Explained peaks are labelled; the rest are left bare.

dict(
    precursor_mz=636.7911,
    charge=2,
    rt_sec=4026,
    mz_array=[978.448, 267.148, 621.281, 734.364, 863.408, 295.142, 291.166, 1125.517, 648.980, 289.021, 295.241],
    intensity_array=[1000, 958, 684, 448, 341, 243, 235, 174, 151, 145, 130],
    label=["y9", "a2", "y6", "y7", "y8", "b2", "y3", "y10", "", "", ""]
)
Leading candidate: FFDEISQDSGK
Confidence: confident, 99%
PTMs: none
Formula: C56H81N13O21
Bond coverage: 6 of 10
Order not fixed by the main ion series: S6-D8, S9-K11

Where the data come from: Species listed for the study: Ramazzottius varieornatus and Hypsibius exemplaris. Recorded for this sample: material: storage cells; treatment: starved 48 h. Proteins were proteolysed with trypsin. Fragmentation was carried out by HCD, with Orbitrap Exploris 480 as the instrument.